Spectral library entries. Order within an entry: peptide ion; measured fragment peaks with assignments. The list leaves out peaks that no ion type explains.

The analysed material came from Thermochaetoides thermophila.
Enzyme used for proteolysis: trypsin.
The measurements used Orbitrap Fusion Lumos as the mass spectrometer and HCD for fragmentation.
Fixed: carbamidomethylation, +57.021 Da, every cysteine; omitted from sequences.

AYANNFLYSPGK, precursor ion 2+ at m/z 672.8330
186.09 : 0.05 "AN internal"
204.13 : 0.14 "y(2)"
207.11 : 1.00 "a(2)"
229.09 : 0.05 "NN internal"
235.11 : 0.57 "b(2)"
283.18 : 0.07 "y(3)-H2O"
301.19 : 0.90 "y(3)"
306.14 : 0.11 "b(3)"
349.15 : 0.06 "YAN internal"
370.21 : 0.06 "y(4)-H2O"
376.16 : 0.06 "NNF internal"
388.22 : 0.59 "y(4)"
517.20 : 0.08 "b(5)-NH3"
551.28 : 0.35 "y(5)"
664.37 : 0.37 "y(6)"
811.43 : 0.33 "y(7)"
925.48 : 0.28 "y(8)"
1022.49 : 0.07 "y(9)-NH3"
1039.52 : 0.32 "y(9)"
1093.53 : 0.12 "y(10)-NH3"
1110.56 : 0.55 "y(10)"
Confidence: very strong, 99%

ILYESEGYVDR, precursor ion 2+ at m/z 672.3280
199.18 : 0.46 "a(2)"
227.18 : 0.29 "b(2)"
609.30 : 0.22 "y(5)"
738.34 : 0.10 "y(6)"
825.37 : 0.61 "y(7)"
954.42 : 0.40 "y(8)"
1117.48 : 1.00 "y(9)"
1230.56 : 0.16 "y(10)"
Confidence: very strong, 99%

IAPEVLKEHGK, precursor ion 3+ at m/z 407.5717
185.13 : 0.46 "b(2)"
186.12 : 0.20 "y(2)-H2O"
204.13 : 0.20 "y(2)"
326.17 : 0.45 "PEV internal"
341.19 : 0.47 "y(3)"
518.79 : 1.00 "y(9)++"
554.31 : 0.45 "y(10)++"
598.33 : 0.31 "y(5)"
711.41 : 0.35 "y(6)"
810.48 : 0.30 "y(7)"
939.52 : 0.22 "y(8)"
Confidence: very strong, 99%